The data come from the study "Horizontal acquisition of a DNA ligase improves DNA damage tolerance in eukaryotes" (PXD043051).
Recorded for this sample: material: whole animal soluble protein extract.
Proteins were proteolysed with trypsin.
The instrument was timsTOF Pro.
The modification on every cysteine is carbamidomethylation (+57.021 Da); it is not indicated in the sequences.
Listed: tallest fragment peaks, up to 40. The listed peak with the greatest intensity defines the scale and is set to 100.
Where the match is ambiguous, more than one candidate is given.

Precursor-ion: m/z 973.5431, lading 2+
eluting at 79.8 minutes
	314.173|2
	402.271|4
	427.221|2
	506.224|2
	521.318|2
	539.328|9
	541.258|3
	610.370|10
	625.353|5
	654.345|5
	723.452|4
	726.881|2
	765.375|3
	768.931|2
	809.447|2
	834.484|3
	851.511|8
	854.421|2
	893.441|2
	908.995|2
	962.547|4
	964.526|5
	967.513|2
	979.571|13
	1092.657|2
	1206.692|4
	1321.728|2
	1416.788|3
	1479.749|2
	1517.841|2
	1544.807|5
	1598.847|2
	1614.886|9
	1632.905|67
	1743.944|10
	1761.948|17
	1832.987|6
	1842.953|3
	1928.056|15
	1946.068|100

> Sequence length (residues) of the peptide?
Residue count: 18.

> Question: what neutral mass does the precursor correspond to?
It comes to 1945.072 Da, via (m/z − 1.00728) × 2.

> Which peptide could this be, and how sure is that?
LAEPTLDNLQQIAHALAK (prob. 0.99)

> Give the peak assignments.
314.173 (b3), 402.271 (y4), 427.221 (int. PTLD), 539.328 (y5), 541.258 (int. PTLDN), 610.370 (y6), 625.353 (b6), 654.345 (int. PTLDNL), 723.452 (y7), 834.484 (y8-NH3), 851.511 (y8), 854.421 (b8), 962.547 (y9-NH3), 964.526 (prec-H2O(2+)), 967.513 (b9), 979.571 (y9), 1092.657 (y10), 1206.692 (y11), 1321.728 (y12), 1416.788 (y13-H2O), 1517.841 (y14-H2O), 1544.807 (b14), 1598.847 (b15-NH3), 1614.886 (y15-H2O), 1632.905 (y15), 1743.944 (y16-H2O), 1761.948 (y16), 1832.987 (y17), 1946.068 (prec)

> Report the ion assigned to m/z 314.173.
That peak, m/z 314.173, is b3: the first 3 residues (LAE), charge 1+.

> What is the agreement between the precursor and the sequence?
Using the theoretical m/z of 973.5389, one obtains an error of +4.3 ppm.

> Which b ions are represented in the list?
b3, b6, b8, b9 and b14.